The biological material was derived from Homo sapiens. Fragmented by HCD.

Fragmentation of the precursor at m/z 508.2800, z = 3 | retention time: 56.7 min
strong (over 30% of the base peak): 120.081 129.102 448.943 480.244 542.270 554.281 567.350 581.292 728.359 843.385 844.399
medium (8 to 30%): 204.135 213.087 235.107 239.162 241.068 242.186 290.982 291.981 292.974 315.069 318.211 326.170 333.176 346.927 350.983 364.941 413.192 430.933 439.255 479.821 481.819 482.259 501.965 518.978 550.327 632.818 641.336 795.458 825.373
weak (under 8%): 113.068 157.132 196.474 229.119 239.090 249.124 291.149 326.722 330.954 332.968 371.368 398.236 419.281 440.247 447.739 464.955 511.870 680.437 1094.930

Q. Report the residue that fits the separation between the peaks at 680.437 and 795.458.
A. The difference is 115.021, which corresponds to aspartate (D), residue mass 115.027.

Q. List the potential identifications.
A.
1) LKPDLLDFTFEGK: high

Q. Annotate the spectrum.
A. 120.081 (Imm-F); 129.102 (y1-18); 204.135 (y2); 213.087 (PD internal); 229.119 (DL internal); 242.186 (b2); 249.124 (FT internal); 291.149 (y5(2+)); 326.170 (PDL internal); 333.176 (y3); 398.236 (b7(2+)); 413.192 (y7-18(2+)); 439.255 (PDLL internal); 480.244 (y4); 550.327 (b5-17); 554.281 (PDLLD internal); 567.350 (b5); 581.292 (y5); 680.437 (b6); 728.359 (y6); 795.458 (b7); 825.373 (y7-18); 843.385 (y7)

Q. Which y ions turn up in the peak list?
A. y2, y3, y4, y5, y6 and y7.

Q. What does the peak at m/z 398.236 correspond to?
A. The annotation at m/z 398.236 is b7(2+), which stands for the first 7 residues (LKPDLLD), charge 2+.

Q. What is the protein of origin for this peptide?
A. Puromycin-sensitive aminopeptidase-like protein (NPEPPSL1, A6NEC2), residues 67 to 79; it is shared, with other genes numbering 1.